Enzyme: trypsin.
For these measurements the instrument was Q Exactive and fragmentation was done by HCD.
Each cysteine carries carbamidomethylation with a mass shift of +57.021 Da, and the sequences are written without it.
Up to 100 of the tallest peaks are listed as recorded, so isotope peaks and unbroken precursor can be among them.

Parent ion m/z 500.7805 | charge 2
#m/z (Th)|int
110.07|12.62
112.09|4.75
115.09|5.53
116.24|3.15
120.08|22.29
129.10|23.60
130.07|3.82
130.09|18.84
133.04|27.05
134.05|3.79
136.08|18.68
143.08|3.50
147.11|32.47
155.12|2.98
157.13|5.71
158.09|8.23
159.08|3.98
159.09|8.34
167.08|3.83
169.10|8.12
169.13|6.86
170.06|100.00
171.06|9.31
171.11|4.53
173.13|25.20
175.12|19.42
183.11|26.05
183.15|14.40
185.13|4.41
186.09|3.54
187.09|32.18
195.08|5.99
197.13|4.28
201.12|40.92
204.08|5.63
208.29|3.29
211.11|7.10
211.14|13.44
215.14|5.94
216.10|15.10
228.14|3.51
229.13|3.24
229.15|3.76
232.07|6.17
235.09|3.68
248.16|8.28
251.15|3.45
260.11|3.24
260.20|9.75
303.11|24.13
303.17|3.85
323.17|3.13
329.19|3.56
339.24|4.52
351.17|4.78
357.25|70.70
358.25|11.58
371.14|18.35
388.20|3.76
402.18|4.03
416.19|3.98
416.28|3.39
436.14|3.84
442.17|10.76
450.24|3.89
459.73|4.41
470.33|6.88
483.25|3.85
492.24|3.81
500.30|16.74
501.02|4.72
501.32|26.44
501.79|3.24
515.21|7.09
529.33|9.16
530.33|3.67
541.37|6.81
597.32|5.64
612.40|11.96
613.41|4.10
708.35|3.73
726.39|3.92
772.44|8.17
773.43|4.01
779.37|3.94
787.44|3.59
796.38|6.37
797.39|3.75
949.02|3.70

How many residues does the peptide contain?
A total of 9 residues.

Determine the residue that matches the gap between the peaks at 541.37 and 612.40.
Between the peaks lies a gap of 71.03, matching alanine (A), for which the residue mass is 71.04.

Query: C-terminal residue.
Lysine, written K.

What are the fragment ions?
y1 +K at 147.11; y2 +L at 260.20; y3 +P at 357.25; y4 +I at 470.33; y5 +A at 541.37; y6 +A at 612.40; y7 +C at 772.44; y1-H2O at 129.10; y1-NH3 at 130.09; y3-H2O at 339.24; b2-H2O at 211.11; b3-H2O at 371.14; b4-H2O at 442.17; a2 at 201.12; int. CAA at 303.11; int. VCAA at 402.18; int. CAAI at 416.19; immonium C(cam) at 133.04; immonium C(cam) isotope at 134.05; y3 isotope at 358.25; y7 isotope at 773.43

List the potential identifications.
  EVCAAIPLK, 99%